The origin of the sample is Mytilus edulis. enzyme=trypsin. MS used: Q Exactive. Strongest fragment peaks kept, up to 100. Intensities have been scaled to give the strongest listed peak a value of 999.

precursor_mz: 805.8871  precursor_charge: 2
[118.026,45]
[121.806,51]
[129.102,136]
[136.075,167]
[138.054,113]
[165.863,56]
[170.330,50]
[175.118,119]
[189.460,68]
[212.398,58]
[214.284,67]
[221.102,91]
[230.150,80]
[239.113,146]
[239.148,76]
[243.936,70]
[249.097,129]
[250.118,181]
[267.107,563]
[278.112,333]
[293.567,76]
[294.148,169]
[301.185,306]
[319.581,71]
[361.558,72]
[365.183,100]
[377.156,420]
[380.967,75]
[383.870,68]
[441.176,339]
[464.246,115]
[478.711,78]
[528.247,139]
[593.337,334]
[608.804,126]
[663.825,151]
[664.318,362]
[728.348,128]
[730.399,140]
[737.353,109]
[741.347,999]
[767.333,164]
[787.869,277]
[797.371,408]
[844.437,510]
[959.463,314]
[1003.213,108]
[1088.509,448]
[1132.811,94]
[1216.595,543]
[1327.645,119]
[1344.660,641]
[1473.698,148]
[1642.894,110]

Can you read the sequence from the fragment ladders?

The precursor's neutral mass is 1609.760 Da, given m/z 805.8871 and charge 2+.

Beginning at water plus a proton (19.018), read the y ions from the C-terminus:
y1 175.118: +156.100 = R
y 593.337: +418.219 = an unread stretch
y 730.399: +137.062 = H
y 844.437: +114.038 = N
y 959.463: +115.026 = D
y 1088.509: +129.046 = E
y 1216.595: +128.086 = K
y 1344.660: +128.065 = Q
y 1473.698: +129.038 = E
From the last y ion to the whole peptide (MH+): 137.07 = H

Reading from the N-terminal end, the b series starts at a proton (1.007):
b2 267.107: +266.100 = a gap that could be E + H
b 767.333: +500.226 = an unread stretch

From these steps alone: HEQKEDNH<gap 418.219>R.

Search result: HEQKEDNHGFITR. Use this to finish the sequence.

The gap of 418.219 is GFIT, calculated 418.222.
Total: 1609.760 Da calculated, 1609.760 Da from the precursor.

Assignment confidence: very high
Matched peaks: 175.118 = y1, 239.113 = a2, 249.097 = b2-H2O, 267.107 = b2, 377.156 = b3-H2O, 593.337 = y5, 608.804 = y10^2, 663.825 = y11-H2O^2, 664.318 = y11-NH3^2, 728.348 = y12-H2O^2, 730.399 = y6, 737.353 = y12^2, 767.333 = b6, 797.371 = precursor-NH3^2, 844.437 = y7, 959.463 = y8, 1088.509 = y9, 1216.595 = y10, 1344.660 = y11, 1473.698 = y12